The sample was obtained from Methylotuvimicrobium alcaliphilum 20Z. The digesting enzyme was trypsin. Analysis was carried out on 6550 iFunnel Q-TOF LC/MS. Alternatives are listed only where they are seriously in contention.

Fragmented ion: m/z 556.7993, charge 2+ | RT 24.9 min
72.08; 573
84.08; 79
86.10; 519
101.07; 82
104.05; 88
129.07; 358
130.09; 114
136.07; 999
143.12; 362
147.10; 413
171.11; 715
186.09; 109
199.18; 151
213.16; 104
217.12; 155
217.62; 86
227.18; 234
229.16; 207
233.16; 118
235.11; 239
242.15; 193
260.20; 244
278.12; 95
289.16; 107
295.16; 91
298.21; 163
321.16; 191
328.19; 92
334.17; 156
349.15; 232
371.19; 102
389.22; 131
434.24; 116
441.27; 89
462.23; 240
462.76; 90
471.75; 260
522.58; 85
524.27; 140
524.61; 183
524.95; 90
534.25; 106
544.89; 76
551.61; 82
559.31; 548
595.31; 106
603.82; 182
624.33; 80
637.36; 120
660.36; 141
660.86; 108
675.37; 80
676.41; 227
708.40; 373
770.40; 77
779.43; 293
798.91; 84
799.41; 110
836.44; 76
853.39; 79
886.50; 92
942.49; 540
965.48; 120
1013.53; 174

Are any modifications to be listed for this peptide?
None.

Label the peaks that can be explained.
y(4) 524.27 | y(5) +L 637.36 | y(6) +A 708.40 | y(7) +A 779.43 | y(8) +Y 942.49 | y(8)^2 471.75 | y(9) +A 1013.53 | b(2) +VA 171.11 | b(3) +Y 334.17 | y(1)-NH3 130.09 | y(2)-NH3 229.16 | a(2) 143.12 | internal AY 235.11 | internal AALD 371.19 | immonium V 72.08 | immonium K-NH3 84.08 | immonium L/I 86.10 | immonium Y 136.07

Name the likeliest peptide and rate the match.
VAYAALDYVK (confidence 99%)

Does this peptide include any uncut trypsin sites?
None were missed.

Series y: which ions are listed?
y4, y5, y6, y7, y8 and y9.

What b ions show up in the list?
b2 and b3.